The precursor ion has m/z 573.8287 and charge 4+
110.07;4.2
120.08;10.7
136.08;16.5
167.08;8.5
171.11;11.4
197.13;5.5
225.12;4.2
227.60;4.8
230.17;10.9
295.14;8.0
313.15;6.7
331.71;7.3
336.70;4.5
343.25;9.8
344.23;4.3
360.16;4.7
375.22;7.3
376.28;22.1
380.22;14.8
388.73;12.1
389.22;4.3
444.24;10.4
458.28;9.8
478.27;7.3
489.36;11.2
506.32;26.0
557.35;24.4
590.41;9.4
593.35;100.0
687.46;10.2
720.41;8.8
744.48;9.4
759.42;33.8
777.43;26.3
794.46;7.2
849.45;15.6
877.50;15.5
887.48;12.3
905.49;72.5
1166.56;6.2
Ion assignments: 376.28 -> y(1) +K[+229.1629], 489.36 -> y(2) +I, 590.41 -> y(3) +T, 687.46 -> y(4) +P, 344.23 -> y(4) 2+, 744.48 -> y(5) +G, 458.28 -> b(2) +[+229.1629]-DI, 557.35 -> b(3) +V, 720.41 -> b(4) +Y, 849.45 -> b(5) +E, 1166.56 -> b(8) +MGE, 136.08 -> immonium Y, 230.17 -> tag ion
Putative peptide: [+229.1629]-DIVYEMGELGVLGPTIK[+229.1629]
Chance of being right: 99%
Mods: a TMT 6/10/11-plex tag on the N-terminus and a TMT 6/10/11-plex tag on K17 | Elemental formula: C99[13C]8H176N20[15N]2O30S | Precursor error: +0.2 ppm | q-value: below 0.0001 | Protein's organism: Mus musculus | Stretches of unproven order: D1-I2, M6-E8, L9-L12

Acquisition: Sample: Mus musculus. Conditions of this sample: strain: C57BL/6N; sex: male and female mixed in TMT set. Cleavage enzyme: trypsin. The instrument in this experiment was Orbitrap Exploris 240; ions were fragmented by HCD.